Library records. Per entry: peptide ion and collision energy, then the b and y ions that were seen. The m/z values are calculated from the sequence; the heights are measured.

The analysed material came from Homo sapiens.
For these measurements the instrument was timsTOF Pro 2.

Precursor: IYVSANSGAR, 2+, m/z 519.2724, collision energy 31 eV
246.156 5 y2
277.155 18 b2
303.178 5 y3
376.223 14 b3
390.210 6 y4
463.255 5 b4
504.252 11 y5
534.292 2 b5
575.290 21 y6
648.335 1 b6
662.322 100 y7
761.390 100 y8
924.453 14 y9

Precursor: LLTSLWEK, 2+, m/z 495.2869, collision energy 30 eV
462.235 79 y3
575.319 79 y4
662.351 58 y5
763.398 100 y6
843.461 28 b7
876.483 35 y7

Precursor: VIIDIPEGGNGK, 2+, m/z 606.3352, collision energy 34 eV
213.160 72 b2
432.220 100 y5
561.263 69 y6
651.408 54 b6
658.315 42 y7
771.400 43 y8
780.450 42 b7
999.511 42 y10
1112.595 89 y11

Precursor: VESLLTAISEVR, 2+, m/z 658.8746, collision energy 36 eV
274.187 35 y2
316.150 49 b3
429.234 100 b4
490.262 41 y4
542.318 31 b5
603.346 37 y5
674.383 35 y6
775.431 56 y7
888.515 53 y8
1001.599 40 y9
1088.631 29 y10

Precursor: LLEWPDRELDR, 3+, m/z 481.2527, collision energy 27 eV
344.690 15 y5^2
356.218 10 b3
403.230 6 y3
450.730 18 y7^2
532.273 11 y4
542.297 11 b4
543.770 21 y8^2
608.291 100 y9^2
664.833 19 y10^2
688.374 7 y5
900.453 6 y7

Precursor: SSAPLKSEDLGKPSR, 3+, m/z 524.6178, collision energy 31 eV
329.206 31 y6^2
359.204 32 y3
386.719 100 y7^2
456.245 37 b5
494.757 40 y9^2
544.320 47 y5
558.804 53 y10^2
615.346 54 y11^2
657.404 23 y6
663.872 44 y12^2
699.391 44 y13^2
901.474 26 y8
915.442 23 b9
988.506 35 y9
1116.601 39 y10

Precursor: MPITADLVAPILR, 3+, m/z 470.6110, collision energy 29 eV
498.340 79 y4
514.269 80 b5
569.377 70 y5
629.296 81 b6
668.445 100 y6
841.449 50 b8

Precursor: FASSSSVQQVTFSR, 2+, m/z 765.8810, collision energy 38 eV
219.113 64 b2
306.145 100 b3
393.177 64 b4
409.219 65 y3
510.267 84 y4
567.241 43 b6
609.336 65 y5
666.309 66 b7
737.394 69 y6
794.368 83 b8
865.453 77 y7
964.521 47 y8
1021.495 29 b10
1051.553 42 y9
1122.543 35 b11
1138.585 19 y10
1312.649 18 y12

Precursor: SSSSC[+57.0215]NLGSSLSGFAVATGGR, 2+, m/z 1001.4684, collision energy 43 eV
560.315 75 y6
631.352 99 y7
736.293 90 b7
778.421 70 y8
835.442 96 y9
922.474 63 y10
1122.590 29 y12
1209.622 52 y13
1266.644 38 y14
1371.584 63 b14
1442.622 100 b15

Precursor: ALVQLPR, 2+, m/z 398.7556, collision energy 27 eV
272.172 32 y2
284.197 28 b3
385.256 27 y3
513.314 100 y4
612.383 95 y5
725.467 25 y6

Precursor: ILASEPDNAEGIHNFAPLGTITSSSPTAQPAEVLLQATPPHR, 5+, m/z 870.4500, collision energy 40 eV
227.175 47 b2
298.213 44 b3
506.283 55 y4
514.287 71 b5
607.331 52 y5
678.368 61 y6
804.886 100 b15^2
806.427 22 y7
814.449 58 y15^2
840.405 61 b16^2
840.410 69 b8
888.931 27 b17^2
911.447 49 b9
913.500 71 y17^2
919.511 88 y8
945.473 51 b18^2
957.016 95 y18^2
1000.532 58 y19^2
1024.508 62 b20^2
1032.595 22 y9
1040.490 49 b10
1044.048 68 y20^2
1081.050 61 b21^2
1094.572 45 y21^2
1396.691 50 b28^2
1428.796 31 y13
1679.802 36 b16

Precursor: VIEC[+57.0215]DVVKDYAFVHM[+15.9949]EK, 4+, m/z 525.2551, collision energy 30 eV
330.163 62 y5^2
403.697 69 y6^2
423.191 44 y3
502.233 73 b4
560.250 52 y4
617.260 64 b5
642.308 59 y10^2
659.318 42 y5
691.842 100 y11^2
741.376 76 y12^2
798.890 73 y13^2
806.387 52 y6
815.397 52 b7
838.411 45 b14^2
877.424 11 y7
878.905 52 y14^2
943.427 5 y15^2
1040.487 29 y8
1155.514 33 y9
1283.609 48 y10

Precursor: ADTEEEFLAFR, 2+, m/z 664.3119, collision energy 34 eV
288.119 70 b3
322.187 95 y2
393.224 82 y3
506.309 100 y4
546.204 75 b5
653.377 72 y5
675.247 50 b6
782.420 79 y6
822.315 57 b7
911.462 60 y7
935.399 61 b8
1040.505 63 y8
1141.552 43 y9